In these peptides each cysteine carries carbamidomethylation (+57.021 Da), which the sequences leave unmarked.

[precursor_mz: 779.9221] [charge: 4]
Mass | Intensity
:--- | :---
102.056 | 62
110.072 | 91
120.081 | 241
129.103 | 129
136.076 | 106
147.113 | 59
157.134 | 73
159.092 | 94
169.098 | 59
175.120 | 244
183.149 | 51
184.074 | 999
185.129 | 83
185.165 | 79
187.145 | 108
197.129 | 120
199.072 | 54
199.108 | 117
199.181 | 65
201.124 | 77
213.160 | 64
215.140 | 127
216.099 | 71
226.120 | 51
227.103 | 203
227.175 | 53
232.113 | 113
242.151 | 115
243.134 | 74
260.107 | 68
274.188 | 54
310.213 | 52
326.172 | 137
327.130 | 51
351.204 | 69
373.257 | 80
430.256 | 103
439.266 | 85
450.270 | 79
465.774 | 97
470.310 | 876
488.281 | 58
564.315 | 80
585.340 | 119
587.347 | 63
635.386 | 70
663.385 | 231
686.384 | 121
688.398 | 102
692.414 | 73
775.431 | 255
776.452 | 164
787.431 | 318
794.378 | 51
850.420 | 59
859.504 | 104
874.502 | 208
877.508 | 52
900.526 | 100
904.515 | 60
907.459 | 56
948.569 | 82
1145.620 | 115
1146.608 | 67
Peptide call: AGIPPGVVNVITALENTPEVGSTLTTDPVVR (confidence 0.90)
Mods: none
Calculated mass: 3115.6765 Da
Intensity explained: 35%
Backbone bonds with an ion: 10 of 30
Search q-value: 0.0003
Organism: Neurospora crassa
Neutral mass: 3115.659 Da
Stretches of unproven order: A1-I3, P4-V20, G21-T23
Peak labels:
175.120 y1
274.188 y2
373.257 y3
470.310 y4
585.340 y5
686.384 y6
787.431 y7
900.526 y8
1145.620 y11
242.151 b3
564.315 y11-H2O^2
775.431 p-H2O^4
326.172 int. PEV
351.204 int. PPGV
450.270 int. PPGVV
102.056 immonium E

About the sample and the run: Sample source (organism): Neurospora crassa. Sample details: strain: FGSC 2489; genotype: wild type; medium: Vogel's salts, pre-grown on 2% sucrose; treatment: D-xylose; dose: 2 mM; time: 2 minute. Protein cleavage by trypsin. Instrument: Q Exactive.